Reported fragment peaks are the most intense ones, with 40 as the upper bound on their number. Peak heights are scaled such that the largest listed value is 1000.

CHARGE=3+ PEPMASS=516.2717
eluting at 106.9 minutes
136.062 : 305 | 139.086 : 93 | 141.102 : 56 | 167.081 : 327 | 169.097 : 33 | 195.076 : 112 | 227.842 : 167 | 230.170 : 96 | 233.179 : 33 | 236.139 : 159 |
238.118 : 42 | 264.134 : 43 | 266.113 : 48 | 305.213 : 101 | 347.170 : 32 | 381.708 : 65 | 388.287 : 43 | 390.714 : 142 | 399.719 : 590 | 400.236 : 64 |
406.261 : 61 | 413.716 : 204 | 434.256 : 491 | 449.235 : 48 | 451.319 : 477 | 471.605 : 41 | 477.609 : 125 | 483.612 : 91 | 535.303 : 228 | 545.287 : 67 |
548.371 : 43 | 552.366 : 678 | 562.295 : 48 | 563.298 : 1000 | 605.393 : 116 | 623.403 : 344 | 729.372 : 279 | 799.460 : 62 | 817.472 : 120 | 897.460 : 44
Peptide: [TMTpro]-EEPS[Phospho]PATK[TMTpro] (almost certain)
Mods: a TMTpro tag on the N-terminus, phosphorylation on S4 and a TMTpro tag on K8
Monoisotopic mass: 1545.7937 Da
Explained intensity: 57%
Bond coverage: 5 of 7
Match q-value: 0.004
Source protein: Disks large-associated protein 4 (DLGAP4, Q9Y2H0)
Measured neutral mass: 1545.793 Da
Peak identities:
y1	451.32
y2	552.37
y3	623.40
b1	434.26
b2	563.30
y3-H2O	605.39
b2-H2O	545.29
b4-H3PO4	729.37
b6-H3PO4	897.46
a1	406.26
a2	535.30
precursor-H3PO4 3+	483.61
internal PA-CO	141.10
internal PA	169.10
cleaved tag	305.21

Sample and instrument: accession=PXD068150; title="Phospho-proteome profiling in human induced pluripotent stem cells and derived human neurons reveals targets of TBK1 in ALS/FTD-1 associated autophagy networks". The sample was obtained from Homo sapiens. Sample conditions: method: TMTpro 18-plex, Orbitrap HCD MS2. Enzyme used for proteolysis: trypsin. How were the ions fragmented? By HCD.